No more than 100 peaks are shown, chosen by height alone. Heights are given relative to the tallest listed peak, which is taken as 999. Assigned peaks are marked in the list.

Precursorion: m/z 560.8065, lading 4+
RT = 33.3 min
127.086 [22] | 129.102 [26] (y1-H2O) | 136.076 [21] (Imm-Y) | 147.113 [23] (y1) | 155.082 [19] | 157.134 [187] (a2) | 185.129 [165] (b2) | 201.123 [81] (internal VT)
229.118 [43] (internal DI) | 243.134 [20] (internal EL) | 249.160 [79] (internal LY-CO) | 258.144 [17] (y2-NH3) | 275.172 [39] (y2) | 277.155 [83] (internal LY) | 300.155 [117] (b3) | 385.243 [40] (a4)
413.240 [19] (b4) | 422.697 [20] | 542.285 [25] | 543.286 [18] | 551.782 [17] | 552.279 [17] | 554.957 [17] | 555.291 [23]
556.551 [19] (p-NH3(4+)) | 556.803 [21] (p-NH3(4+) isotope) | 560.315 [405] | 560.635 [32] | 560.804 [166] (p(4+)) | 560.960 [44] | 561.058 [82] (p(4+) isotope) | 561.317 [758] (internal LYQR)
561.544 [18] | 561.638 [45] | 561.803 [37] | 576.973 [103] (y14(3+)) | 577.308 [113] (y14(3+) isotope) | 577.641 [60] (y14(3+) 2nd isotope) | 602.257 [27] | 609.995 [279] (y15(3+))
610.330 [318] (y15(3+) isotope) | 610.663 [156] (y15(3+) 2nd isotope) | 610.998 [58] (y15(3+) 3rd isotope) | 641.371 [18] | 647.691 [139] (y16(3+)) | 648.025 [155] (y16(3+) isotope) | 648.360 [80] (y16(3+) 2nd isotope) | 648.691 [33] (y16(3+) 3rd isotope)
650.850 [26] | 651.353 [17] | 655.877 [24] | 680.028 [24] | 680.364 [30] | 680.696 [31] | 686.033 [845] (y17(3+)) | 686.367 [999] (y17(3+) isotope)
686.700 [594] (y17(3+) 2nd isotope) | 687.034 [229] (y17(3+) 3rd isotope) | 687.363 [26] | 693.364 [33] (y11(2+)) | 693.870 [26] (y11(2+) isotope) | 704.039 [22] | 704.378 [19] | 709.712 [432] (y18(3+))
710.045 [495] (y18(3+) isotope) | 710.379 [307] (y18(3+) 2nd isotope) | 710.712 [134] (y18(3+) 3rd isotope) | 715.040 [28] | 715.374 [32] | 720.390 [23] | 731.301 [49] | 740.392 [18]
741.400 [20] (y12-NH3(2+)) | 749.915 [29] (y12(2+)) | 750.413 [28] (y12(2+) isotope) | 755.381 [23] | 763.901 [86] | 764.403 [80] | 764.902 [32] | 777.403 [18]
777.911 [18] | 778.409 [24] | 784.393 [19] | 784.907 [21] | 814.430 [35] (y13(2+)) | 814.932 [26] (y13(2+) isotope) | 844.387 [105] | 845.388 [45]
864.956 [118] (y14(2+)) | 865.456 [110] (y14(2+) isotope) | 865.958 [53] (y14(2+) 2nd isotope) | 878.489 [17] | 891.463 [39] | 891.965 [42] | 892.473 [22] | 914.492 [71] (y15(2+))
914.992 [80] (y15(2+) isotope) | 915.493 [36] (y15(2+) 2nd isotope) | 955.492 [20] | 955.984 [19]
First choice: LADIVTELYQRKPHATEQK
P(correct): 99%
PTMs: none; Elemental formula: C99H162N28O31; Calculated monoisotopic mass: 2239.1961 Da; Precursor mass error: +0.4 ppm; Share of listed intensity explained: 82%; Observed mass: 2239.197 Da

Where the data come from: Peptide fragmentation: HCD. Source: synthetic peptides.